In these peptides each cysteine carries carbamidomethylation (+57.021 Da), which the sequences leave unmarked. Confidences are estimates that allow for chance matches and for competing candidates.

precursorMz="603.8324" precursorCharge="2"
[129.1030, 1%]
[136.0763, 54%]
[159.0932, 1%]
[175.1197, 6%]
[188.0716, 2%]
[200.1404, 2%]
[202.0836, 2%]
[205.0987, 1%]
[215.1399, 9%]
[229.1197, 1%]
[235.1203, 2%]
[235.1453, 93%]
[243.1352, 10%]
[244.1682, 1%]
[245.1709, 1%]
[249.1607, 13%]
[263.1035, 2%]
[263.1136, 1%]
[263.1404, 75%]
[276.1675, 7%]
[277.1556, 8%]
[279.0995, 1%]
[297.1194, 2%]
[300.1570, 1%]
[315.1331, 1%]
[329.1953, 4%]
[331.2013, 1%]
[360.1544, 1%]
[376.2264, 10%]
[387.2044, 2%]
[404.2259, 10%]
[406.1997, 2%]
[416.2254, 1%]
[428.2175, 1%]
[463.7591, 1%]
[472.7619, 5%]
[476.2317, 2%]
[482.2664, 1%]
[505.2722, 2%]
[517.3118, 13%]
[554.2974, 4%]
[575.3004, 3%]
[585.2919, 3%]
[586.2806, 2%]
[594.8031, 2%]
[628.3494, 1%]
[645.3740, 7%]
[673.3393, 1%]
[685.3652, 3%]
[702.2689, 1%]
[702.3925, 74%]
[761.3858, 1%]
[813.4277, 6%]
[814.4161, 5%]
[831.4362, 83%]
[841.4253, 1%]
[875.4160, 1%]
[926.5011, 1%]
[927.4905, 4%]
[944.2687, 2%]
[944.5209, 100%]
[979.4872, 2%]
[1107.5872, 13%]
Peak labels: y1 = 175.1197; y2 = 276.1675; y3 = 404.2259; y4 = 517.3118; y5 = 645.3740; y6 = 702.3925; y7 = 831.4362; y7(2+) = 416.2254; y8 = 944.5209; y8(2+) = 472.7619; y9 = 1107.5872; y9(2+) = 554.2974; b2 = 263.1404; b3 = 376.2264; b4 = 505.2722; y3-17 = 387.2044; y5-17 = 628.3494; y6-17 = 685.3652; y7-18 = 813.4277; y7-17 = 814.4161; y8-18 = 926.5011; y8-17 = 927.4905; y8-18(2+) = 463.7591; a2 = 235.1453; internal LE-28 = 215.1399; internal LE = 243.1352; internal YL-28 = 249.1607; internal YL = 277.1556; internal EGQ-18 = 297.1194; internal LEG = 300.1570; internal EGQ = 315.1331; internal YLE = 406.1997; internal LEGQ = 428.2175; imm. Y = 136.0763
Candidate peptides:
  VYLEGQLQTR (99%)
Mods: none; Calculated monoisotopic mass: 1205.6404 Da; Error: +8.1 ppm; Intensity explained: 93%; Bond coverage: 9 of 9; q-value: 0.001; Organism: Methylocapsa palsarum; Order taken from the database: none

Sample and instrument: The study's record names Methylocystis rosea SV97 and Methylocapsa palsarum. Sample details: strain: MG08; material: cells from filter culture. Proteins were cut into peptides with trypsin. Spectra were recorded on Orbitrap Exploris 480 using HCD fragmentation.